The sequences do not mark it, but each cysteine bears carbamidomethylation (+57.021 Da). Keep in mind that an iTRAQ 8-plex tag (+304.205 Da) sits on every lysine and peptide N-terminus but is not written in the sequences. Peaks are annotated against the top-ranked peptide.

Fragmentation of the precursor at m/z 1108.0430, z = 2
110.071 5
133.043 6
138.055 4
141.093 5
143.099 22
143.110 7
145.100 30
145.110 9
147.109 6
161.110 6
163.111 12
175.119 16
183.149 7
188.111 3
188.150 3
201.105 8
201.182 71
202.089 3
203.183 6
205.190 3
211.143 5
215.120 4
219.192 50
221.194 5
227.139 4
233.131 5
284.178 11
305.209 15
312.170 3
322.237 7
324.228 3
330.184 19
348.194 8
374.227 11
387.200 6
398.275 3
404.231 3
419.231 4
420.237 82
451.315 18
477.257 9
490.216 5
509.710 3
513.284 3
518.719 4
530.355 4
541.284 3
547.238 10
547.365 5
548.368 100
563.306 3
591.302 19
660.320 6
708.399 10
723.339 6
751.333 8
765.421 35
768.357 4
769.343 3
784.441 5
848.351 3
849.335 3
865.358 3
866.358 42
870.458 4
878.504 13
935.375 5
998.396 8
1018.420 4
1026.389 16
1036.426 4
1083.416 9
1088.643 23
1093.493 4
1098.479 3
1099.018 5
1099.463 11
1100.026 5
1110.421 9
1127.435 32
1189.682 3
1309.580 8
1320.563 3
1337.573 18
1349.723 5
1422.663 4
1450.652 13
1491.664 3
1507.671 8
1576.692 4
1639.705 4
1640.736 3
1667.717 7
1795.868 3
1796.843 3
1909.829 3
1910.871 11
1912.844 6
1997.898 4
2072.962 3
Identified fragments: 451.315 y1 +K, 548.368 y2 +P, 708.399 y3 +C, 765.421 y4 +G, 878.504 y5 +L, 1088.643 y7 +PL, 1189.682 y8 +T, 1349.723 y9 +C, 420.237 b1 +D, 477.257 b2 +G, 591.302 b3 +N, 751.333 b4 +C, 866.358 b5 +D, 1026.389 b6 +C, 1127.435 b7 +T, 1337.573 b9 +PL, 1450.652 b10 +L, 1507.671 b11 +G, 1667.717 b12 +C, 530.355 y2-H2O, 848.351 b5-H2O, 849.335 b5-NH3, 1110.421 b7-NH3, 563.306 a3, 723.339 a4, 998.396 a6, 1309.580 a9, 1422.663 a10, 1639.705 a12, 1099.018 parent-H2O++, 183.149 int. PL-CO, 211.143 int. PL, 324.228 int. PLL, 133.043 imm C(cam), 305.209 whole tag
Proposed sequence: DGNCDCTPLLGCPK
Estimated confidence: very strong, 99%
Modified residues: only the fixed ones | Monoisotopic mass: 2214.0693 Da | Mass error: +1.0 ppm | Intensity explained: 52% | Cleavages seen: 12 of 13 | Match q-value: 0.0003 | Protein match: Kazal-type proteinase inhibitor (Q673H2) | Location: 165-178

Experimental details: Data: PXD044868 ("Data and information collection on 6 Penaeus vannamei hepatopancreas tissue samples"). Sample organism: Penaeus vannamei. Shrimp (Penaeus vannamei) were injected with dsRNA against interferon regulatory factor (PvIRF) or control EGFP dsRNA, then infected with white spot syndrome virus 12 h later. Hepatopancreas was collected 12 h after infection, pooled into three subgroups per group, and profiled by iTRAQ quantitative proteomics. Conditions of this sample: material: hepatopancreas; treatment: white spot syndrome virus infection; time: 12 h post infection. Peptides were produced with trypsin as the protease. Which instrument? Q Exactive HF.